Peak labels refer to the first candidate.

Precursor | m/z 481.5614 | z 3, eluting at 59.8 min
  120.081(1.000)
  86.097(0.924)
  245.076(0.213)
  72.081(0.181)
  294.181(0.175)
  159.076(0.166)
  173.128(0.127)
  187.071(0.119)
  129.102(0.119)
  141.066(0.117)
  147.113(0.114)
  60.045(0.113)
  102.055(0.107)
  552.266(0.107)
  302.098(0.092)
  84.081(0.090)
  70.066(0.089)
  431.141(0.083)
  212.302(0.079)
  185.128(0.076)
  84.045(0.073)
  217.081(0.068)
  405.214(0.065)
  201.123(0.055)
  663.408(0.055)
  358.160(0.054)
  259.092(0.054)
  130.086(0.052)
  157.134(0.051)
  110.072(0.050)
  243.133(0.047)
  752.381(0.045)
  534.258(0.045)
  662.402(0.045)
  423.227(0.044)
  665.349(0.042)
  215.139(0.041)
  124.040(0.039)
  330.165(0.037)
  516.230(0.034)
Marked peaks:
- imm S, 60.045
- imm E-18, 84.045
- imm K-17, 84.081
- imm L/I, 86.097
- imm E, 102.055
- imm F, 120.081
- y1-18, 129.102
- y1-17, 130.086
- y1, 147.113
- a2, 159.076
- internal SL-28, 173.128
- b2, 187.071
- internal SL, 201.123
- internal EI-28, 215.139
- internal ED-28, 217.081
- internal EI, 243.133
- internal ED, 245.076
- internal EE, 259.092
- y2, 294.181
- b3, 302.098
- internal SLE, 330.165
- internal DEI, 358.160
- y3-18, 405.214
- y3, 423.227
- b4, 431.141
- y4-18, 534.258
- y4, 552.266
- y5, 665.349
- y6, 752.381
Candidate sequences:
1) GEDEIFSLEEFK: 0.99
Modifications: none; Formula: C65H95N13O24; Calculated monoisotopic mass: 1441.6613 Da; Explained intensity: 84%; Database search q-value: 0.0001; Protein: Glutamate--tRNA ligase (gltX, A0ABM9N0E0); Protein's organism: Fructobacillus tropaeoli

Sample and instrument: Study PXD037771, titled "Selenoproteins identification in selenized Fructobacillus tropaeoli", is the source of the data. Sample: Fructobacillus tropaeoli. Recorded for this sample: strain: CRL 2034; material: cell-free extract; medium: MRSf; time: 24 h growth; extract: size-exclusion chromatography selenium peak fraction, trypsin digest. The protease here was trypsin. The peptide ions were fragmented by HCD; the mass spectrometer was Q Exactive HF.